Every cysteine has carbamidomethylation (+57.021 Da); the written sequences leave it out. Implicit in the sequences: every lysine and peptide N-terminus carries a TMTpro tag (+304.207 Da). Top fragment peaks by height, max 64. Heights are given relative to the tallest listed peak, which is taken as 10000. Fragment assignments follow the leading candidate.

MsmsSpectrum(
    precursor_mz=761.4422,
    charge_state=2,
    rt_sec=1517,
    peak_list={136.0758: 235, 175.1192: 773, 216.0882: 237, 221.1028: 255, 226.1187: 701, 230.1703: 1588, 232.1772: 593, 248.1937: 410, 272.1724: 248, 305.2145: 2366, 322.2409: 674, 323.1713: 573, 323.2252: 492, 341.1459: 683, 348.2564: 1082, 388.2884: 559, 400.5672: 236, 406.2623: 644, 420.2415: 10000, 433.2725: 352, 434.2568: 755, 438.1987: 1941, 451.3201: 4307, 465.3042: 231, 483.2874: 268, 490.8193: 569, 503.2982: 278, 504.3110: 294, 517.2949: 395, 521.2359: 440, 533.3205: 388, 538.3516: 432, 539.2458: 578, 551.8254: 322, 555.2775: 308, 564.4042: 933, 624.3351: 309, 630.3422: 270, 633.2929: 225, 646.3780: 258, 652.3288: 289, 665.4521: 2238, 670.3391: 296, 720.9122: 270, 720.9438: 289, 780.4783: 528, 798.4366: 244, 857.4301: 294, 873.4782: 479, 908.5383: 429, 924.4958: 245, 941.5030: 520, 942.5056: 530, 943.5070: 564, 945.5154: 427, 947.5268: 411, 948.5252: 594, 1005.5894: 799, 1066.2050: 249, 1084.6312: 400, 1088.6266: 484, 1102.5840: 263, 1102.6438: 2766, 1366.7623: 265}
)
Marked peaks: [(226.1187, "int. PQ"), (305.2145, "intact tag"), (323.1713, "int. PPQ"), (341.1459, "int. PQD"), (420.2415, "b1"), (438.1987, "int. PPQD"), (451.3201, "y1"), (503.2982, "y6²⁺"), (517.2949, "b2"), (539.2458, "int. PPQDT"), (551.8254, "y7²⁺"), (555.2775, "int. PQDTL"), (564.4042, "y2"), (652.3288, "int. PPQDTL"), (665.4521, "y3"), (780.4783, "y4"), (857.4301, "b5"), (908.5383, "y5"), (1005.5894, "y6"), (1084.6312, "y7-H2O"), (1102.6438, "y7")]
Possible identities:
1. DPPQDTLK (0.99)
Precursor error: +0.2 ppm | Share of listed intensity explained: 62% | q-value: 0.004 | Protein match: Molybdopterin synthase catalytic subunit (Mocs2, Q6AY59) | Residues: 38-45 | Protein's organism: Rattus norvegicus | Precursor neutral mass: 1520.870 Da | Residues whose order the peaks leave open: none

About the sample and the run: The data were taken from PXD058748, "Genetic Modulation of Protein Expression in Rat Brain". Source organism: Rattus norvegicus. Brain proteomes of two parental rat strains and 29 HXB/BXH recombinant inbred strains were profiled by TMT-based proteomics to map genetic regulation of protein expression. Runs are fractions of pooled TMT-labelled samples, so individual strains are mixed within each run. Conditions of this sample: material: whole brain. Protein digestion was performed with trypsin. Setup: Orbitrap Fusion, HCD.